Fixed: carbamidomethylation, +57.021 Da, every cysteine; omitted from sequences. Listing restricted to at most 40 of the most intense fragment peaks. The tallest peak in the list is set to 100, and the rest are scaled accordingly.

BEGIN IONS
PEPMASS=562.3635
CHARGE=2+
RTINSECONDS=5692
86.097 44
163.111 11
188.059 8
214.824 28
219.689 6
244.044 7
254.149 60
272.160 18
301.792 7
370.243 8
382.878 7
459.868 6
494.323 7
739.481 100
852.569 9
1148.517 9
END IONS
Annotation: {"739.481": "y_6", "370.243": "y_6²⁺", "852.569": "y_7 +L", "272.160": "b_3 +ASL", "254.149": "b_3-H2O", "86.097": "imm. L/I"}
First choice: ASLLPLQLLR
P(correct): 60%

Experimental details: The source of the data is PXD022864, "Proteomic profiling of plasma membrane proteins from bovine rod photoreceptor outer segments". The study's record names Bos taurus and Mus musculus. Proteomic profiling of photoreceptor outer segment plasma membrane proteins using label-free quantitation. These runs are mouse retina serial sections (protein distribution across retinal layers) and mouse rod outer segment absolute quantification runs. Recorded for this sample: material: retina serial section; section number: 2. The protease used was trypsin. Fragmentation was carried out by HCD, with Q Exactive HF as the instrument.